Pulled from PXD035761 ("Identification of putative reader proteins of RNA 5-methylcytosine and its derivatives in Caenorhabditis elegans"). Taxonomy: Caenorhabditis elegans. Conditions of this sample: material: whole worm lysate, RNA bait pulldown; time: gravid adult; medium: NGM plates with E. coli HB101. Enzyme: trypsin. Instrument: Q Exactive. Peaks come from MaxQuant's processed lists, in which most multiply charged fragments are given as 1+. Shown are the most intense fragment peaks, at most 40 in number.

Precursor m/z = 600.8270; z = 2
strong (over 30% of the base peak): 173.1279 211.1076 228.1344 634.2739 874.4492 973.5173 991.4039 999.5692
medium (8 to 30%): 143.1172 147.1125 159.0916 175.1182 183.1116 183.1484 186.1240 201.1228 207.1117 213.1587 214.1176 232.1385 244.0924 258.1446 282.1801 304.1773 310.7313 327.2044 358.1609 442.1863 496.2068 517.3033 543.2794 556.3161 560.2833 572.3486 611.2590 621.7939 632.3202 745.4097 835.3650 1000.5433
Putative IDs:
1. LNVEIDELQK (confidence 0.99)
Modified residues: none; Calculated mass: 1199.6398 Da; Mass error: -0.3 ppm; Explained intensity: 39%; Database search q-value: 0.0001; Source protein: Structural maintenance of chromosomes protein 1 (him-1, O01789); Position in protein: 1026-1035; Measured neutral mass: 1199.639 Da; Residues the ladder does not order: L1-N2, E7-Q9
Fragment annotation: 228.1344: b2; 973.5173: y8; 874.4492: y7; 211.1076: b2-17; 745.4097: y6; 327.2044: b3; 258.1446: y2-17; 358.1609: internal EID; 632.3202: y5; 147.1125: y1; 517.3033: y4